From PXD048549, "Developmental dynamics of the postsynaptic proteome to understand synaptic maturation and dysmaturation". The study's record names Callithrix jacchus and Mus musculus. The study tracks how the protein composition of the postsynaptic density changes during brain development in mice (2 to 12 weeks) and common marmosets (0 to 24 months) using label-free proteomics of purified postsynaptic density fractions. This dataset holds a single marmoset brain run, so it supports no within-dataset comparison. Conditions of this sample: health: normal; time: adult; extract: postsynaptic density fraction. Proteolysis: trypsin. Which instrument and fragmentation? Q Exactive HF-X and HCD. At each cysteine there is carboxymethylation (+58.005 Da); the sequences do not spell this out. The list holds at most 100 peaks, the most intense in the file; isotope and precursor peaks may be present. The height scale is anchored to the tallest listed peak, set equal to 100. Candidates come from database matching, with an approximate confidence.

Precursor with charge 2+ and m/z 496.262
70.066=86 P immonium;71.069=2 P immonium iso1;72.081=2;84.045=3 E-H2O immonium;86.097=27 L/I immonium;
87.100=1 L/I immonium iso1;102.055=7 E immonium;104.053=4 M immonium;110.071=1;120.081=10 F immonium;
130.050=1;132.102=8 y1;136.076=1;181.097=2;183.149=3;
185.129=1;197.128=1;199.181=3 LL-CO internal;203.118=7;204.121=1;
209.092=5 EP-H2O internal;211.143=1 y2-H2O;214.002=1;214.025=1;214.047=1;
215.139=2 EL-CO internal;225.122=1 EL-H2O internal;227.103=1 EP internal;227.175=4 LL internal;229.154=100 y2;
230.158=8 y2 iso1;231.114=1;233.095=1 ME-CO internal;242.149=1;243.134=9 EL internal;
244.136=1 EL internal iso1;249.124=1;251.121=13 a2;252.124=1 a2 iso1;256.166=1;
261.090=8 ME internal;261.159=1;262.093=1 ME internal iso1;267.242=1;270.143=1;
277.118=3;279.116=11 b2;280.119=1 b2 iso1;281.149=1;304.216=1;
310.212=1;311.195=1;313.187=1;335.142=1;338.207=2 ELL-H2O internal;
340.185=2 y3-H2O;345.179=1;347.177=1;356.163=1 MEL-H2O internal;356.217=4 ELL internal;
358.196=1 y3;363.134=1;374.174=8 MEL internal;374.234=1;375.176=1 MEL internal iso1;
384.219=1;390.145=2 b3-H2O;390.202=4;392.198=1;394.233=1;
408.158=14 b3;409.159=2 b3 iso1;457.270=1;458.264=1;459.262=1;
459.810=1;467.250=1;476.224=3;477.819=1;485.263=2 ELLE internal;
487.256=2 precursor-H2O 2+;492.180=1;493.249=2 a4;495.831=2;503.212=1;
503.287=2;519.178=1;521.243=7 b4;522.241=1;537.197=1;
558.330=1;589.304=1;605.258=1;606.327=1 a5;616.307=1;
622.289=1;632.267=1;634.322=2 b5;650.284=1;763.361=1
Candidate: FMELLEPL
Conf.: 99%
Mods: none | Molecular formula: C47H74N8O13S | Monoisotopic mass: 990.5096 Da | Intensity explained: 84% | Bonds covered: 6 of 7 | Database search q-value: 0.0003 | Neutral mass: 990.509 Da | Specificity: one end was not made by the enzyme | Residues the ladder does not order: F1-M2